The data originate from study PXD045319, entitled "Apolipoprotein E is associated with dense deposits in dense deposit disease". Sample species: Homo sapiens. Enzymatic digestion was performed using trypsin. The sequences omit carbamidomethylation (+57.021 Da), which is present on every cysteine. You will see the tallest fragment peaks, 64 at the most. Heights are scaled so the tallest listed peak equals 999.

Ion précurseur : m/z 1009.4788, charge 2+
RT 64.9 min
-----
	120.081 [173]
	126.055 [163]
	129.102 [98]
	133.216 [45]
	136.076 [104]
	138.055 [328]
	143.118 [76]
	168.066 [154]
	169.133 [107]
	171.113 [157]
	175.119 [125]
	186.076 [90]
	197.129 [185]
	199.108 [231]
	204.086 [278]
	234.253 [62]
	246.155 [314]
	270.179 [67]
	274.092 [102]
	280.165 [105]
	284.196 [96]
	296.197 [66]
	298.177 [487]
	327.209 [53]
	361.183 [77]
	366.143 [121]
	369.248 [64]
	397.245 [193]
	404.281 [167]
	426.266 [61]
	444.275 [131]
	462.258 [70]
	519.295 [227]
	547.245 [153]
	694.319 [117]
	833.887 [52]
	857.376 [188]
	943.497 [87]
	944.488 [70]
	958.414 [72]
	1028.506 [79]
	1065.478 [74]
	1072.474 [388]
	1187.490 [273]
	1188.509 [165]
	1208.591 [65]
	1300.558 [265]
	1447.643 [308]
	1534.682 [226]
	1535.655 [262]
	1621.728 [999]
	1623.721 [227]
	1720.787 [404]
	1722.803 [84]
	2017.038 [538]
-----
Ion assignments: 175.119: y1, 246.155: y2, 361.183: y3, 547.245: y5, 694.319: y6, 857.376: y7, 958.414: y8, 1072.474: y9, 1187.490: y10, 1300.558: y11, 1447.643: y12, 1534.682: y13, 1621.728: y14, 1720.787: y15, 199.108: b2, 298.177: b3, 397.245: b4, 280.165: b3-H2O, 171.113: a2, 270.179: a3, 369.248: a4, 169.133: internal PV-CO, 197.129: internal PV, 296.197: internal PVV, 120.081: imm F, 136.076: imm Y
Top candidate: TPVVSSFLDNTYFGEDAR - near certain
PTMs: none; Molecular formula: C90H132N22O31; Share of listed intensity explained: 59%; Bonds covered: 15 of 17; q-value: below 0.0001; From protein: Secretory phospholipase A2 receptor (PLA2R1, Q13018); Location: 755-772; Protein's organism: Homo sapiens; Observed mass: 2016.943 Da; Order taken from the database: T1-P2, G14-E15